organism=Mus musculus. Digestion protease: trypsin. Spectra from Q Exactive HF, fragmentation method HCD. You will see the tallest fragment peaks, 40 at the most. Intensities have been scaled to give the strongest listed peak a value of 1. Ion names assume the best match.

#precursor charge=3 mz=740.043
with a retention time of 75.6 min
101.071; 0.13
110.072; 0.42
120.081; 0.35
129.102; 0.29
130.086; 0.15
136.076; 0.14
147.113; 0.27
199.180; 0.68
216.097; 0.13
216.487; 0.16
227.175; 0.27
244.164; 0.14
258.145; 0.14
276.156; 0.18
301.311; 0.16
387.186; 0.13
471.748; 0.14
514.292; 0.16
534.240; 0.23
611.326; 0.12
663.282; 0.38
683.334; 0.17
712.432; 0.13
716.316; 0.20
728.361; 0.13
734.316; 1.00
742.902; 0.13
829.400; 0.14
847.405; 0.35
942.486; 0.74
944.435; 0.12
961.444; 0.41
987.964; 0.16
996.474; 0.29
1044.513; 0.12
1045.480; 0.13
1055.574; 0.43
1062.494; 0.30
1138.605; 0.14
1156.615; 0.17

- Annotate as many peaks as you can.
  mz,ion
147.113,y1 +K
276.156,y2 +E
534.240,y4 +EE
663.282,y5 +E
734.316,y6 +A
847.405,y7 +L
961.444,y8 +N
1062.494,y9 +T
996.474,y17^2
227.175,b2 +LL
942.486,b8
471.748,b8^2
1055.574,b9 +L
1156.615,b10 +T
742.902,b13^2 +TNL
129.102,y1-H2O
130.086,y1-NH3
258.145,y2-H2O
387.186,y3-H2O
716.316,y6-H2O
829.400,y7-H2O
987.964,y17-NH3^2
1138.605,b10-H2O
199.180,a2
216.097,internal TN

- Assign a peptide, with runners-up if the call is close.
  LLEERVSDLTTNLAEEEEK, probability 0.99

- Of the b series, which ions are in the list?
  b2, b8, b9, b10 and b13.

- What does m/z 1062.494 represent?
  The identity of the m/z 1062.494 peak is y9: the last 9 residues (TNLAEEEEK), charge 1+.

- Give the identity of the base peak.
  The identity of the m/z 734.316 peak is y6: the last 6 residues (AEEEEK), charge 1+.

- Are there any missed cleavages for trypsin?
  1, on the C-terminal side of R5.